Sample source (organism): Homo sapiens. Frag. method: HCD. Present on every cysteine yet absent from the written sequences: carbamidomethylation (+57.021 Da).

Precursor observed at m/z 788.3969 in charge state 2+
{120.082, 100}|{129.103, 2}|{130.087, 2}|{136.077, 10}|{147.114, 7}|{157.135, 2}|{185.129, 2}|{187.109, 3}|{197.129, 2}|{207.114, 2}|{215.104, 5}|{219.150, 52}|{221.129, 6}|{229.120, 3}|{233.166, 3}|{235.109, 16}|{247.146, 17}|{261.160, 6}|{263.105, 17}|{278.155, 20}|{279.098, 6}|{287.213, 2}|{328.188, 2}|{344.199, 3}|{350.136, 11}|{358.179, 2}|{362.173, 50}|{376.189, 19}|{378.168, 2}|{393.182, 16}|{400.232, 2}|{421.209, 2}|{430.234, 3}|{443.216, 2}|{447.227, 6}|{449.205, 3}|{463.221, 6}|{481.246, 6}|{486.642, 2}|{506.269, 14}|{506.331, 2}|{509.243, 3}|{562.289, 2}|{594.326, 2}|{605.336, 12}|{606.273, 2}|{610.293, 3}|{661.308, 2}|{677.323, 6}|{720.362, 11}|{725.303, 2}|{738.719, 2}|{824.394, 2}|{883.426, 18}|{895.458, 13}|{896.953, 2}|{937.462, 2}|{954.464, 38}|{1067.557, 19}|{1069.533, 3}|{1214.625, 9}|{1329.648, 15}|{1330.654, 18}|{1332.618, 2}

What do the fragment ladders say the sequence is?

The precursor ion at m/z 788.3969 carries charge 2+, so its neutral mass is 1574.779 Da.

y-ion ladder, read starting at the C-terminus, from H2O plus a proton (19.018):
y1 147.114: +128.096 = K
y2 278.155: +131.041 = M
y3 393.182: +115.027 = D
y4 506.269: +113.087 = L/I
y5 605.336: +99.067 = V
y6 720.362: +115.026 = D
y7 883.426: +163.064 = Y
y8 954.464: +71.038 = A
y9 1067.557: +113.093 = L/I
y10 1214.625: +147.068 = F
y11 1329.648: +115.023 = D
Gap from the last y ion to MH+: 246.14 = possibly F + V

Series: b; read from: N-terminus; start: a proton (1.007):
b2 247.146: +246.139 = possibly F + V
b3 362.173: +115.027 = D
b4 509.243: +147.070 = F

Result: (246.139 Da)DFLAYDVLDMK, incomplete where a mass is shown. Leu and Ile weigh the same, so both are written L.

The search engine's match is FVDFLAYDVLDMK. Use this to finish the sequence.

246.139: FV, 246.137 by calculation
Peptide mass: 1574.769 Da (calculated).

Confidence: very high
What each peak is: 120.08 is immonium F, 129.10 is y1-H2O, 130.09 is y1-NH3, 136.08 is immonium Y, 147.11 is y1, 157.14 is internal-LA-CO, 185.13 is internal-LA, 187.11 is internal-VD-CO, 207.11 is internal-AY-CO, 215.10 is internal-VD, 219.15 is a2, 229.12 is internal-LD, 233.17 is internal-FL-CO, 235.11 is internal-AY, 247.15 is b2, 261.16 is internal-FL, 263.11 is internal-DF, 278.16 is y2, 279.10 is internal-YD, 328.19 is internal-DVL, 350.14 is internal-AYD, 362.17 is b3, 376.19 is internal-DFL, 378.17 is internal-YDV, 393.18 is y3, 443.22 is internal-DVLD, 447.23 is internal-DFLA, 449.21 is internal-AYDV, 463.22 is internal-LAYD, 481.25 is a4, 506.27 is y4, 509.24 is b4, 605.34 is y5, 720.36 is y6, 883.43 is y7, 954.46 is y8, 1067.56 is y9, 1214.63 is y10, 1329.65 is y11, 1330.65 is y11 isotope